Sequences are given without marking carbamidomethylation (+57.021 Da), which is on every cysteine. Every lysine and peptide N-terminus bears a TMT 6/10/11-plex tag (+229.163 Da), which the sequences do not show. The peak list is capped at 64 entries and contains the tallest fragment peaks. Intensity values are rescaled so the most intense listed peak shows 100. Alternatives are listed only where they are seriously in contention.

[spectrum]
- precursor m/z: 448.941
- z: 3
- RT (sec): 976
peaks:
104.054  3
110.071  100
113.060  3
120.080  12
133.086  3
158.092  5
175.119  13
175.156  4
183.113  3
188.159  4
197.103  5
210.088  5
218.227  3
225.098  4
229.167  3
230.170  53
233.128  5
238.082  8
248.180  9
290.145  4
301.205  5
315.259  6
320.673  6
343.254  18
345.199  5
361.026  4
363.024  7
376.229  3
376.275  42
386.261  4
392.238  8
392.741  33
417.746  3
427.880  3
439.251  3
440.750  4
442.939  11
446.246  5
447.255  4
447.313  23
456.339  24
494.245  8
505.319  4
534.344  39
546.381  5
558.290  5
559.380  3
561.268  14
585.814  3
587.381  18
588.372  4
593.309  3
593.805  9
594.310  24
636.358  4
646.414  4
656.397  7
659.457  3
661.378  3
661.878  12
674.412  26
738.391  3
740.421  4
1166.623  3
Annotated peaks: 376.275 [y1]; 447.313 [y2]; 534.344 [y3]; 343.254 [b1]; 456.339 [b2]; 587.381 [b3]; 674.412 [b4]; 740.421 [y5-H2O]; 656.397 [b4-H2O]; 440.750 [b6-H2O^2]; 315.259 [a1]; 559.380 [a3]; 646.414 [a4]; 442.939 [precursor-H2O^3]; 197.103 [internal-SH-CO]; 225.098 [internal-SH]; 104.054 [immonium M]; 110.071 [immonium H]; 230.170 [whole tag]
Hits:
#1 ILMSHSAK - 0.99
Molecular formula: C54[13C]8H107N13[15N]2O15S
Bonds covered: 7 of 7
Taxon: Gallus gallus
Neutral mass: 1343.801 Da

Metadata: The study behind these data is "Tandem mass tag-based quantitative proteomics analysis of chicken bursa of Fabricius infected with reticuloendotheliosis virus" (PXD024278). The analysed material came from Gallus gallus. The sample: strain: specific-pathogen-free chicken; material: bursa of Fabricius; fraction: 5. Proteolytic enzyme: trypsin. Acquisition details: instrument Q Exactive Plus, fragmentation HCD.